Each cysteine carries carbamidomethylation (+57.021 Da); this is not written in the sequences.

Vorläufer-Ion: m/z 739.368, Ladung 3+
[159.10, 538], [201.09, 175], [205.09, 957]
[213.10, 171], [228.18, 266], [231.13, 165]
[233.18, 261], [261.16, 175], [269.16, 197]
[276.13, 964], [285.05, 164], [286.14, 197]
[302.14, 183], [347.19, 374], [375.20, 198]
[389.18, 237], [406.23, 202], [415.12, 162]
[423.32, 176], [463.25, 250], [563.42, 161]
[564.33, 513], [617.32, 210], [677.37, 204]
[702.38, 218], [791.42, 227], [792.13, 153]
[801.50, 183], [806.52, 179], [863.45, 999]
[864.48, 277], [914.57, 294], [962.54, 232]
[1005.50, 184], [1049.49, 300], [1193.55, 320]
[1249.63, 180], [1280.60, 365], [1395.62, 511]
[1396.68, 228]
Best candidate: FGAVFLWDSGSSVGEITGHNK(+8.01)
Confidence: very strong, 99%
Also possible: nothing close
Elemental formula: C94[13C]6H146N24[15N]2O31
Calculated mass: 2215.0789 Da
Share of listed intensity explained: 73%
Protein's organism: Homo sapiens
Residues whose order the peaks leave open: F1-G2, F5-L6, G10-S11, N20-K21
Annotated peaks:
imm. W	159.10
b2	205.09
y2	269.16
b3	276.13
a4	347.19
b4	375.20
y3-NH3	389.18
y3	406.23
y4	463.25
y5	564.33
b6-H2O	617.32
y6	677.37
y15++	791.42
y7	806.52
y8	863.45
y8 M+1	864.48
y9	962.54
b9-H2O	1005.50
y10	1049.49
y12	1193.55
y13	1280.60
y14	1395.62
y14 M+1	1396.68

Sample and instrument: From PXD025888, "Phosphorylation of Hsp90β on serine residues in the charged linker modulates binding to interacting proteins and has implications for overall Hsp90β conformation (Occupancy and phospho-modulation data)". The sample was sourced from Homo sapiens. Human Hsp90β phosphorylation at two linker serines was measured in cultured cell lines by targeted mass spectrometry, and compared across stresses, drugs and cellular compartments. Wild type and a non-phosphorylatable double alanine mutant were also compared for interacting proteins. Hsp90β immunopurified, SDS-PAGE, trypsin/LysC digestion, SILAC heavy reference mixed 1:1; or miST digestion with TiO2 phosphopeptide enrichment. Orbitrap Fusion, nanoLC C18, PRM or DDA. Instrument = Orbitrap Fusion. Fragment m/z values are accurate only to about 0.5.